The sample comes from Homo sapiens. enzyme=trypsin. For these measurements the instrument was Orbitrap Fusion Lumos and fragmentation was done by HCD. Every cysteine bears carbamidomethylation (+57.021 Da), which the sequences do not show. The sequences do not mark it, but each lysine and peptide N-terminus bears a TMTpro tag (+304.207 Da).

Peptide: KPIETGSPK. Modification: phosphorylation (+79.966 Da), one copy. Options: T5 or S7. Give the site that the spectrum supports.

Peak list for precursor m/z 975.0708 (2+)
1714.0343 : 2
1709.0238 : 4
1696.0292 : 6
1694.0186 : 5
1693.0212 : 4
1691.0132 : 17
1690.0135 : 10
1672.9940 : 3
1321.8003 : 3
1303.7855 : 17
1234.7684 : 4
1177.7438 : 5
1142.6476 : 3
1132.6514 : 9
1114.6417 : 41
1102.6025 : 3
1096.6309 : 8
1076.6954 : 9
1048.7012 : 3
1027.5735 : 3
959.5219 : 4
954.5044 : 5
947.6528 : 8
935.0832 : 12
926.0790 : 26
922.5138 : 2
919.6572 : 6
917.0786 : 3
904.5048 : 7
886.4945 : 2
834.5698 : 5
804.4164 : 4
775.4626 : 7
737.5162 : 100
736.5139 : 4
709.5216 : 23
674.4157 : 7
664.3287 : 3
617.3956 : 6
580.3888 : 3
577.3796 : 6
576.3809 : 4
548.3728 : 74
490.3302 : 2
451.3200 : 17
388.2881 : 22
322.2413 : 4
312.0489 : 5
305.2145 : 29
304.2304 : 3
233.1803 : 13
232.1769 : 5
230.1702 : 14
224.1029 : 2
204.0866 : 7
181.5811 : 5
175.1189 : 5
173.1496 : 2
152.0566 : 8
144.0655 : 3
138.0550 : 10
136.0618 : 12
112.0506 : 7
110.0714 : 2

Evidence: b5 at 1177.7438 and b6 at 1234.7684. Fits S7. Does not fit T5. The site of modification is S7; the peptide is KPIETGS[Phospho]PK.

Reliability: 0.99
Peak assignments:
mz,ion
451.32,y1
548.37,y2
737.52,b1
834.57,b2
947.65,b3
1076.70,b4
1177.74,b5
1234.77,b6
617.40,y3-H3PO4
674.42,y4-H3PO4
775.46,y5-H3PO4
904.50,y6-H3PO4
1114.64,y8-H3PO4
1303.79,b7-H3PO4
709.52,a1
919.66,a3
1048.70,a4
926.08,precursor-H3PO4^2+
305.21,intact tag